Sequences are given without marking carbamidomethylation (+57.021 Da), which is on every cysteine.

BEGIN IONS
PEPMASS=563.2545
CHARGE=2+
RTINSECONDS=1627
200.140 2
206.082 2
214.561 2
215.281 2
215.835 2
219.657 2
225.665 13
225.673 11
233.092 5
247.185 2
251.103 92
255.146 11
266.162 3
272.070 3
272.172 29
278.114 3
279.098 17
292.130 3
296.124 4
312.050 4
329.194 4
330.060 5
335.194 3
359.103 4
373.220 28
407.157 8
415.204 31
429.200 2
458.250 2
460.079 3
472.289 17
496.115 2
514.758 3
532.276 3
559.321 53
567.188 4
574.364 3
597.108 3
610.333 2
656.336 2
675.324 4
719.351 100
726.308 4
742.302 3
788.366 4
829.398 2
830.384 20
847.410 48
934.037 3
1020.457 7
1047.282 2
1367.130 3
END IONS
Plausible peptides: {"DYQCSVTPR": "high, 99%"}
Formula: C46H72N14O17S; Calculated mass: 1124.4921 Da; Neutral mass: 1124.494 Da; Order not shown by the fragments: D1-Y2, P8-R9
Annotation: 719.351 [y6], 251.103 [a2], 559.321 [y5], 847.410 [y7], 415.204 [y7-H2O++], 272.172 [y2], 373.220 [y3], 830.384 [y7-NH3], 279.098 [b2], 472.289 [y4], 255.146 [y2-NH3], 407.157 [b3], 567.188 [b4], 292.130 [internal-YQ], 829.398 [y7-H2O]

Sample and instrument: Peptides were produced with trypsin as the protease. MS instrument: Orbitrap Exploris 480 | fragmentation: HCD.